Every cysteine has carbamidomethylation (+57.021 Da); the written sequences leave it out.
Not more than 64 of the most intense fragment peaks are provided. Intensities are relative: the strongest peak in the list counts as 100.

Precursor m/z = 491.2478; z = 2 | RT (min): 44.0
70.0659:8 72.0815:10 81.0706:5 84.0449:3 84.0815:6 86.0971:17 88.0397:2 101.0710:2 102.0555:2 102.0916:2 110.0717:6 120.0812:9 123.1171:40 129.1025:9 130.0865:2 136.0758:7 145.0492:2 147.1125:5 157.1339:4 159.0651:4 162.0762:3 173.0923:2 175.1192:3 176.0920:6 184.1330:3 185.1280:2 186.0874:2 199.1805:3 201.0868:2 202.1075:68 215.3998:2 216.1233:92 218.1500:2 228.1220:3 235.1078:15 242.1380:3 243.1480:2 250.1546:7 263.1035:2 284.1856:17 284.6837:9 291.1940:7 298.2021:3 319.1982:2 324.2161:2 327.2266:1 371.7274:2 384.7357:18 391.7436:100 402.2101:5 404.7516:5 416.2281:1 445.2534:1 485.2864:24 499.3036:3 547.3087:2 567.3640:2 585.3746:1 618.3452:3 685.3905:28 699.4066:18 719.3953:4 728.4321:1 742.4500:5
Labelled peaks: 147.1125 (y(1) +K), 218.1500 (y(2) +A), 319.1982 (y(3) +T), 547.3087 (y(5) +EV), 618.3452 (y(6) +A), 719.3953 (y(7) +T), 263.1035 (b(2) +DF), 129.1025 (y(1)-H2O), 130.0865 (y(1)-NH3), 88.0397 (a(1)), 235.1078 (a(2)), 72.0815 (imm(V)), 84.0449 (imm(E-H2O)), 84.0815 (imm(K-NH3)), 102.0555 (imm(E)), 120.0812 (imm(F))
Candidates, best first:
  DFTAEVTAK: 90%
Precursor mass error: -0.4 ppm; Cleavages seen: 6 of 8; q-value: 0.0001; Protein's organism: Ectocarpus siliculosus; Order not fixed by the main ion series: D1-F2, E5-V6

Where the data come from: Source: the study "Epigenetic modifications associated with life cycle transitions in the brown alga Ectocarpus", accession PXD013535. Organism of origin: Ectocarpus siliculosus. Enzymatic digestion was performed using trypsin. MS/MS on Q Exactive HF-X, fragmentation by HCD.